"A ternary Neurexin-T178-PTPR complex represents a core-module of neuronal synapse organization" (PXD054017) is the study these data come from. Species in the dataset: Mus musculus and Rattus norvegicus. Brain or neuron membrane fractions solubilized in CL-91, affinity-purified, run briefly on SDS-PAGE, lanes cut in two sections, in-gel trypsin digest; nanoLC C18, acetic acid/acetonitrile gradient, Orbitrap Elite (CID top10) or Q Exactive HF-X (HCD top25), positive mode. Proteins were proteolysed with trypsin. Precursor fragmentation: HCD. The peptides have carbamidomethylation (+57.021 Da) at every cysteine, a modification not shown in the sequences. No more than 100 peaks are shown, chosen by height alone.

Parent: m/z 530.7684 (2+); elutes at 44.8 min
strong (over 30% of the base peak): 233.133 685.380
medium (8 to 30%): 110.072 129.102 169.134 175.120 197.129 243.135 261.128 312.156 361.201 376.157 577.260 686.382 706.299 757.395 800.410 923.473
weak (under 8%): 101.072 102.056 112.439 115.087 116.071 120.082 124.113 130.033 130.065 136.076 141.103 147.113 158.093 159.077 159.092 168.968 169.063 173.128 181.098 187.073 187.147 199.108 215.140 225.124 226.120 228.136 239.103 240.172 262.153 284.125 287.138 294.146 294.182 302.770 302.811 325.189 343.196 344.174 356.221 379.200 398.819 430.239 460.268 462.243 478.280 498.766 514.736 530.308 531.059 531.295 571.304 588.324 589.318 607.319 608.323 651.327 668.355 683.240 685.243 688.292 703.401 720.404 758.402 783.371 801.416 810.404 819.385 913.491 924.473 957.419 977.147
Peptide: M[+15.9949]LDPQVWR - firm
Modifications: oxidation on M1; Monoisotopic mass: 1059.5172 Da; Precursor mass error: +4.8 ppm; Share of listed intensity explained: 53%; Backbone bonds with an ion: 7 of 7; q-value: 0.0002; Observed mass: 1059.522 Da; Stretches of unproven order: none
Peak identities:
| m/z | ion |
|---|---|
| 101.072 | immonium Q |
| 158.093 | y1-NH3 |
| 159.092 | immonium W |
| 175.120 | y1 |
| 197.129 | b2-CH4SO |
| 226.120 | internal-PQ |
| 228.136 | internal-QV |
| 233.133 | a2 |
| 261.128 | b2 |
| 312.156 | b3-CH4SO |
| 325.189 | internal-PQV |
| 343.196 | y5 2+ |
| 344.174 | y2-NH3 |
| 361.201 | y2 |
| 376.157 | b3 |
| 460.268 | y3 |
| 498.766 | precursor-CH4SO 2+ |
| 571.304 | y4-NH3 |
| 588.324 | y4 |
| 668.355 | y5-NH3 |
| 685.380 | y5 |
| 686.382 | y5 isotope |
| 800.410 | y6 |
| 801.416 | y6 isotope |
| 913.491 | y7 |
Probable second peptide in the scan: ELLEGEESR/2 at m/z 531.26, with b2 243.135, y2 262.153, b3 356.221, y5 577.260, y6 706.299, y7 819.385